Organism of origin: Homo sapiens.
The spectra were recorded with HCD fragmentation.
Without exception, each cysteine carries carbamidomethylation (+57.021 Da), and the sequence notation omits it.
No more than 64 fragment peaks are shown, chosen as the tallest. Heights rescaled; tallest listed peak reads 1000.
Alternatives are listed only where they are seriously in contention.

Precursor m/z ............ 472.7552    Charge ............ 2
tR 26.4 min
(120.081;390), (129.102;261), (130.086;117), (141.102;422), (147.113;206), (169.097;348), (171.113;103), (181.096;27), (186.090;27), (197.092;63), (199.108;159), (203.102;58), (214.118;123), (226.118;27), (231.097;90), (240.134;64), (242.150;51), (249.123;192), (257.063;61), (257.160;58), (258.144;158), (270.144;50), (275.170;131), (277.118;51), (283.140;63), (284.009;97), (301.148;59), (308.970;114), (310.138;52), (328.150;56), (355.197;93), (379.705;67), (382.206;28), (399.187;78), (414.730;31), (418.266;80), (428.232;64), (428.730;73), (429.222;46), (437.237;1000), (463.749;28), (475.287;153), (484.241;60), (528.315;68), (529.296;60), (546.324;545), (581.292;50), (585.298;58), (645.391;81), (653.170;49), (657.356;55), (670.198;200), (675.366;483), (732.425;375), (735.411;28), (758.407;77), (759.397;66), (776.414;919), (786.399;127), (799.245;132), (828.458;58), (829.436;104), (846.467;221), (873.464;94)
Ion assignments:
129.102 → y1-18
130.086 → y1-17
141.102 → a2
147.113 → y1
169.097 → b2
171.113 → internal PT-28
181.096 → internal PT-18
199.108 → internal PT
203.102 → internal TE-28
231.097 → internal TE
242.150 → a3
257.160 → y2-18
258.144 → y2-17
270.144 → b3
275.170 → y2
310.138 → internal PTE-18
328.150 → internal PTE
379.705 → y7-18^2+
399.187 → b4
428.232 → y8-18^2+
437.237 → y8^2+
463.749 → precursor-18^2+
475.287 → y4
528.315 → y5-18
529.296 → y5-17
546.324 → y5
657.356 → y6-18
675.366 → y6
758.407 → y7-18
776.414 → y7
873.464 → y8
Peptide call: APTEASLQK
Certainty: very strong
Other possibilities: none found
Calculated monoisotopic mass: 943.4975 Da
Error: -1.7 ppm
Protein: Beta-taxilin (TXLNB, Q8N3L3)
Taxon: Homo sapiens
Stretches of unproven order: S6-L7
Apparently also in the isolation window: VNSVQTAVK (2+), giving b2 214.118, b3 301.148, y4 418.266, y6 645.391, y7 732.425, y8 846.467